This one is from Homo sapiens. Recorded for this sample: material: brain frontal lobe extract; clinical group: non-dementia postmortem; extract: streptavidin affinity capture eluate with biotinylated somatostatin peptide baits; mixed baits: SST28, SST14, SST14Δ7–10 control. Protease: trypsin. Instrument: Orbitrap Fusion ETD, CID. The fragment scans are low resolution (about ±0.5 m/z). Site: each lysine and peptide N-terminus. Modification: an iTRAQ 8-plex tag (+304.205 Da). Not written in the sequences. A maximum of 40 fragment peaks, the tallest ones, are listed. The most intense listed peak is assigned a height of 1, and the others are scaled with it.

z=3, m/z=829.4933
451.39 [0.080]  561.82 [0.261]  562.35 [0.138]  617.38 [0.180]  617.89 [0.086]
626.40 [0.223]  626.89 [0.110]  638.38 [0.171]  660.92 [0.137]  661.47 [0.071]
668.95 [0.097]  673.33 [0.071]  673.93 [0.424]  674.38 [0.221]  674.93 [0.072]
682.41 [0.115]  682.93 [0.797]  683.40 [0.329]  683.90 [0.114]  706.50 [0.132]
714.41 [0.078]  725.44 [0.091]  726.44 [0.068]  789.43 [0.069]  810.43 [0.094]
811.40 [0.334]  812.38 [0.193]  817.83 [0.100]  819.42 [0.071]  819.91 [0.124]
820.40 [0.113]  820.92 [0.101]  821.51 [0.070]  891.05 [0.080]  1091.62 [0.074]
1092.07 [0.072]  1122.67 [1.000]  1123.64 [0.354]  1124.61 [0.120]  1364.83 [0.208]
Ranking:
* KAEVNTIPGFDGVVK, near certain
Molecular formula: C92[13C]21H188N27[15N]3O31; Monoisotopic mass: 2485.4672 Da; Share of listed intensity explained: 50%; Cleavages seen: 5 of 14; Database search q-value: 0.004; Protein: Propionyl-CoA carboxylase alpha chain, mitochondrial (PCCA, P05165); Organism: Homo sapiens; Residues whose order the peaks leave open: K1-N5, P8-D11, G12-V14
Identified fragments: {"451.39": "y1", "706.50": "y4", "1122.67": "y8", "561.82": "y8++", "668.95": "y10++", "626.40": "b6++", "1364.83": "b7", "682.93": "b7++", "891.05": "b11++", "673.93": "b7-H2O++", "1123.64": "y8 isotope"}